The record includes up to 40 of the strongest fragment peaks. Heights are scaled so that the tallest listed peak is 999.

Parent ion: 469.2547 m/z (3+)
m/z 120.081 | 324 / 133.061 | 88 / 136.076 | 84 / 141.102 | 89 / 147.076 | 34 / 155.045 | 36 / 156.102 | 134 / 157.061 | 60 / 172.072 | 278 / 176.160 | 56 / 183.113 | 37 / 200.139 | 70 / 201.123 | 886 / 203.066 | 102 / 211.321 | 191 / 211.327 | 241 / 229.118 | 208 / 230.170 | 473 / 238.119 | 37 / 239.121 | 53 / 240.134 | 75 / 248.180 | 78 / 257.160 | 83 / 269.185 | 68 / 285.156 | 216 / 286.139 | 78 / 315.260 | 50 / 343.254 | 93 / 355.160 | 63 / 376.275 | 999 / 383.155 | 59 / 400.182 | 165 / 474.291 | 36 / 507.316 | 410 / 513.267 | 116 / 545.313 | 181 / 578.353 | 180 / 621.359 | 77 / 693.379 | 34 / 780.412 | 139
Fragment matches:
376.28	y1 +K(tmt)
507.32	y2 +M
578.35	y3 +A
693.38	y4 +D
780.41	y5 +S
229.12	b2 +DI
286.14	b3 +G
400.18	b4 +N
513.27	b5 +I
383.16	b4-NH3
201.12	a2
172.07	int. GN
203.07	int. SD
285.16	int. IGN
230.17	cleaved tag
First choice: DIGNIISDAMK(tmt)
Conf.: 0.99
Competing matches: nothing close
Modifications: a TMT 6/10/11-plex tag on K11 | Monoisotopic mass: 1404.7486 Da | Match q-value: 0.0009 | Species: Mus musculus | Order taken from the database: D1-I2

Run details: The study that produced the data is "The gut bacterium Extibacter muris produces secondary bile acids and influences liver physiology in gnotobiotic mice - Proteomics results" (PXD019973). The sample was sourced from Mus musculus. Experimental condition: material: liver. Digestion protease: trypsin. Instrument for these spectra: Q Exactive HF.